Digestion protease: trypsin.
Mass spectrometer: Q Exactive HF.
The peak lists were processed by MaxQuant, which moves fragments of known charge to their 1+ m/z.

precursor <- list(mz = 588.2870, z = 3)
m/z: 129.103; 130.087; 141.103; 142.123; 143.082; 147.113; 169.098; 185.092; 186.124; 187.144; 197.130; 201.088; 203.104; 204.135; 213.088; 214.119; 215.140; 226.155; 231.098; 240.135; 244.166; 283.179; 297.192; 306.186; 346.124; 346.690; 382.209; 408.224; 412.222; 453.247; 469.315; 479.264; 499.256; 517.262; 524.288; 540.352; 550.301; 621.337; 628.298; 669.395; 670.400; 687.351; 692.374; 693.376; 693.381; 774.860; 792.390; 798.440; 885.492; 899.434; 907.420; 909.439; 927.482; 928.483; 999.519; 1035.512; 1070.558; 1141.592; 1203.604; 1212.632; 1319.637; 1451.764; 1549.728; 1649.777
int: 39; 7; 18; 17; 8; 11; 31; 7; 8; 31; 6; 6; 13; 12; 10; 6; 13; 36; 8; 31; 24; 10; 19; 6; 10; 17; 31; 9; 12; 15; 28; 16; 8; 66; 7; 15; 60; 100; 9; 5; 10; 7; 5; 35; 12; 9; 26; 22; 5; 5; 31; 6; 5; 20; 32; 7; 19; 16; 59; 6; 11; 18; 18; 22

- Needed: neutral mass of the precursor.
  A neutral mass of 1761.839 Da follows from (m/z − 1.00728) × 3.

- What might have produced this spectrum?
  1. ITTEDPAKN(deam)FQPDTGK (0.98)

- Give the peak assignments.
  517.262: y5
1203.604: y11
129.103: y1-H2O
187.144: a2
907.420: y8
792.390: y7
1649.777: y15
297.192: internal PAK
215.140: b2
204.135: y2
412.222: internal DPAK
147.113: y1
346.124: internal TED
774.860: y14^2
628.298: y6-NH3
186.124: y2-H2O
499.256: y5-H2O
687.351: internal PAKN(deam)FQ
130.087: y1-NH3
1035.512: y9
197.130: b2-H2O

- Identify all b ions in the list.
  b2.